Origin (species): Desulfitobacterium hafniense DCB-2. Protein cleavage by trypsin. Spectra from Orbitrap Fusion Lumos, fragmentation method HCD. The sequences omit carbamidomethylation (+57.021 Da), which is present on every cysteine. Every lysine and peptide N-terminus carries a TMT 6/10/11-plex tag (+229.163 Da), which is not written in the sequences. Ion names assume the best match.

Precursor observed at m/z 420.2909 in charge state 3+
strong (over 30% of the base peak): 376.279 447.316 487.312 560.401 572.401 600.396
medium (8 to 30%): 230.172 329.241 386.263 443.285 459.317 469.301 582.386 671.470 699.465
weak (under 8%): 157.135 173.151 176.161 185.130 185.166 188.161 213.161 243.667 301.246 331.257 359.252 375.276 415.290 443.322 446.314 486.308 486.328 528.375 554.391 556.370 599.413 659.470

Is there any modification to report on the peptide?
No modification to report.

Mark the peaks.
376.279 = y1, 447.316 = y2, 560.401 = y3, 659.470 = y4, 329.241 = b1, 386.263 = b2, 487.312 = b3, 600.396 = b4, 699.465 = b5, 359.252 = y1-NH3, 469.301 = b3-H2O, 582.386 = b4-H2O, 301.246 = a1, 459.317 = a3, 572.401 = a4, 671.470 = a5, 157.135 = int LA-CO, 185.130 = int LA, 185.166 = int LV-CO, 213.161 = int LV, 230.172 = whole tag

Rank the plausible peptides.
VGTLVLAK
Estimated confidence: 0.99